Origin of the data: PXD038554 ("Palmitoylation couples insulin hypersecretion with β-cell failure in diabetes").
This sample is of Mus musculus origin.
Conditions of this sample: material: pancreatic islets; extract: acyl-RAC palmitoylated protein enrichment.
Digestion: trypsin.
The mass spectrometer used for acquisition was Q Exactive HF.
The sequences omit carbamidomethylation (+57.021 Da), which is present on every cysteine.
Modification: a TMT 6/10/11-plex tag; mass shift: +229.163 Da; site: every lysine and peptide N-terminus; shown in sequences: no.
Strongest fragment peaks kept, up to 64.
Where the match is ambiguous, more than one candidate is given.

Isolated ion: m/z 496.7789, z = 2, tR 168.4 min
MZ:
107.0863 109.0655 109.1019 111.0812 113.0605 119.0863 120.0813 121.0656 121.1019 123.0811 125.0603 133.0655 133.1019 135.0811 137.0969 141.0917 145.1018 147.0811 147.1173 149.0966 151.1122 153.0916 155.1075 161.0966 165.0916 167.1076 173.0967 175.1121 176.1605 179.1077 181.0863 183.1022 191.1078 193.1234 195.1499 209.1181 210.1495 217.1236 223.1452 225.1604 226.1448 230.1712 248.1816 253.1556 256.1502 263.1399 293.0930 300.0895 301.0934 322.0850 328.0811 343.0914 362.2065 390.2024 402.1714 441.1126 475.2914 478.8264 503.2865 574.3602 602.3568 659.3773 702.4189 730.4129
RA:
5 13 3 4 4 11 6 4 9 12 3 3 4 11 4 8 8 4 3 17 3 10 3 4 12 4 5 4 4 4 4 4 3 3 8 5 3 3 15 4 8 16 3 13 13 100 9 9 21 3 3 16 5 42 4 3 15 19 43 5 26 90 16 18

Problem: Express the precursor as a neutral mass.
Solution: Taking the proton mass 1.00728 off the m/z and then multiplying by 2 gives 991.543 Da.

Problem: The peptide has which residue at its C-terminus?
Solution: Residue: phenylalanine (F).

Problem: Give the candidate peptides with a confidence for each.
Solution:
1) CLVGAPF 90%

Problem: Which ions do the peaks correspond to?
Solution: 263.1399 y2; 659.3773 b4; 503.2865 b2; 390.2024 b1; 602.3568 b3; 730.4129 b5; 230.1712 intact tag; 702.4189 a5; 475.2914 a2; 120.0813 Imm-F; 362.2065 a1; 574.3602 a3